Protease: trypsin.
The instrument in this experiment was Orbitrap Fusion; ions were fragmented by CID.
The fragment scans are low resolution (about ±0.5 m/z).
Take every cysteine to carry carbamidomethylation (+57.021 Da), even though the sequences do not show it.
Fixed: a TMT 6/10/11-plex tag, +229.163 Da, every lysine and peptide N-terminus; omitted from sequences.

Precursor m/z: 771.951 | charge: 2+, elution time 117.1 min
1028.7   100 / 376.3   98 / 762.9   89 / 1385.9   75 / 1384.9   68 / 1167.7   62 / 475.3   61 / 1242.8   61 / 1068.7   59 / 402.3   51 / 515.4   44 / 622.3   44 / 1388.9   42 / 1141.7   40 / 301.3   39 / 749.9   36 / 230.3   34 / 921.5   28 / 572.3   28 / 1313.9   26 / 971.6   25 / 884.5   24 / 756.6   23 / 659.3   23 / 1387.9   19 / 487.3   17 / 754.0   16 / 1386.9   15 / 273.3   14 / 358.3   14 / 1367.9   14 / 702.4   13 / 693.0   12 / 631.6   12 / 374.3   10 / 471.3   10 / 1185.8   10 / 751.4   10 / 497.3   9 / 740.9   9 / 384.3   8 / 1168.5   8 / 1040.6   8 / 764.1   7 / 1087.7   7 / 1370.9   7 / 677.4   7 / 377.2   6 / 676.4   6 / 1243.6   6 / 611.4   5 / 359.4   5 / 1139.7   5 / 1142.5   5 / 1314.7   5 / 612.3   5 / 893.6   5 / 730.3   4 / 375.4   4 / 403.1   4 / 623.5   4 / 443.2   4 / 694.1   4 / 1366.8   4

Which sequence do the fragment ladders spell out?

The neutral mass is 1541.887 Da for the 2+ precursor at m/z 771.951.

Take water plus a proton (19.018) as the start and read the y series from the C-terminus:
y1 376.3: +357.3 = K(+229.16)
y2 475.3: +99.0 = V
y3 622.3: +147.0 = F
y5 884.5: +262.2 = a gap that could be D + F, or D + M(+15.99), or M + M, or V + Y
y6 971.6: +87.1 = S
y7 1028.7: +57.1 = G
y8 1141.7: +113.0 = L/I
y9 1242.8: +101.1 = T
Last y ion to MH+: 300.1 = A with the terminal +229.16

From a start of one proton (1.007), the b ions read from the N-terminal end:
b1 301.3: +300.3 = A with the terminal +229.16
b2 402.3: +101.0 = T
b3 515.4: +113.1 = L/I
b4 572.3: +56.9 = G
b5 659.3: +87.0 = S
b7 921.5: +262.2 = a gap that could be D + F, or D + M(+15.99), or M + M, or V + Y
b8 1068.7: +147.2 = F
b9 1167.7: +99.0 = V
What is left from the last b ion to MH+ less water: 357.2 = K(+229.16)

The steps fix ATLGS<gap 262.2>FVK, where a mass stands for residues that they leave open. Leu and Ile weigh the same, so both are written L.

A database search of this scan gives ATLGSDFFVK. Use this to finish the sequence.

Gap 262.2 -> DF (262.095)
The peptide's calculated mass is 1541.886 Da.

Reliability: 0.99
Annotated peaks: 376.3 -> y1 | 475.3 -> y2 | 622.3 -> y3 | 884.5 -> y5 | 971.6 -> y6 | 1028.7 -> y7 | 1141.7 -> y8 | 1242.8 -> y9 | 301.3 -> b1 | 402.3 -> b2 | 515.4 -> b3 | 572.3 -> b4 | 659.3 -> b5 | 921.5 -> b7 | 1068.7 -> b8 | 1167.7 -> b9 | 358.3 -> y1-H2O | 751.4 -> y4-H2O | 384.3 -> b2-H2O | 497.3 -> b3-H2O | 756.6 -> b6-H2O | 273.3 -> a1 | 374.3 -> a2 | 487.3 -> a3 | 893.6 -> a7 | 1040.6 -> a8 | 1139.7 -> a9 | 762.9 -> precursor-H2O^2 | 377.2 -> y1+i | 403.1 -> b2+i | 623.5 -> y3+i | 1168.5 -> b9+i